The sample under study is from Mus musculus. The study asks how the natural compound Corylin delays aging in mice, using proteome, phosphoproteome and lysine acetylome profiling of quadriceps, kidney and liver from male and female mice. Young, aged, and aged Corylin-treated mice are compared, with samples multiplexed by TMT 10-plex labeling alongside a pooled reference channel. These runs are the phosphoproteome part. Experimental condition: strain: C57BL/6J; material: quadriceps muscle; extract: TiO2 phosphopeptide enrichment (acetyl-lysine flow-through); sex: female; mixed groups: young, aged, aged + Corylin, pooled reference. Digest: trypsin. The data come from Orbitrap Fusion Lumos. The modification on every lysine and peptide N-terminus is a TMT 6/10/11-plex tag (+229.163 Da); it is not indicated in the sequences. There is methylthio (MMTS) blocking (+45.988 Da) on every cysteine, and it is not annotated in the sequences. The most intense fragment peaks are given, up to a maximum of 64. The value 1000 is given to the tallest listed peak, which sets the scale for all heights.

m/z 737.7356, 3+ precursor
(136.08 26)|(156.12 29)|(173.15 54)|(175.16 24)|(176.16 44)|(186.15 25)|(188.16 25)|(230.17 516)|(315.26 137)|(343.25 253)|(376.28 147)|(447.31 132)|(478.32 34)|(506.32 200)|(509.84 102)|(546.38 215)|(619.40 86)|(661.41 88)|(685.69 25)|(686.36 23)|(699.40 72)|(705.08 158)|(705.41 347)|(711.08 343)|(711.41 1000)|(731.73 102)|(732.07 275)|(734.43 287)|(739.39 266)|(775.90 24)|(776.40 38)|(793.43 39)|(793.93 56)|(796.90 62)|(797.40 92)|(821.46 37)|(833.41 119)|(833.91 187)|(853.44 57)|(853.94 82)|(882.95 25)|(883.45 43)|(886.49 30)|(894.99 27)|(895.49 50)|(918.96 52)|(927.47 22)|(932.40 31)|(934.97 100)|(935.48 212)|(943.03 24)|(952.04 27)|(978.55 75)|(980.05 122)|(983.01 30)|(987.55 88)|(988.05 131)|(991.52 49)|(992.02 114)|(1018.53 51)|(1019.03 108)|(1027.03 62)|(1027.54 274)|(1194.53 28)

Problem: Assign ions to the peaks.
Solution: Imm-Y = 136.08, tag ion = 230.17, a(1) = 315.26, b(1) = 343.25, y(1) = 376.28, y(2) = 447.31, a(2) = 478.32, b(2) = 506.32, y(5)++ = 509.84, y(3) = 546.38, b(3) = 619.40, y(4) = 661.41, parent-H3PO4+++ = 705.08, parent-H3PO4+++ iso1 = 705.41, parent-H2O+++ = 731.73, parent-NH3+++ = 732.07, b(4) = 734.43, y(8)++ = 739.39, b(8)++ = 775.90, b(8)++ iso1 = 776.40, y(9)++ = 796.90, y(9)++ iso1 = 797.40, b(5) = 821.46, b(9)++ = 833.41, b(9)++ iso1 = 833.91, y(10)++ = 853.44, y(10)++ iso1 = 853.94, b(10)++ = 882.95, b(10)++ iso1 = 883.45, y(11)++ = 934.97, y(11)++ iso1 = 935.48

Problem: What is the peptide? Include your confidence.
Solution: LYIDSY(ph)EKDVAK
P(correct): 0.99

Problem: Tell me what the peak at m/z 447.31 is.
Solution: The signal at m/z 447.31 is annotated y(2): the last 2 residues (AK), charge 1+.

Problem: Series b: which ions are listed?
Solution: b1, b2, b3, b4, b5, b8, b9 and b10.

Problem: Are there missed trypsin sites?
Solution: Missed cleavage count: 1; located after K8.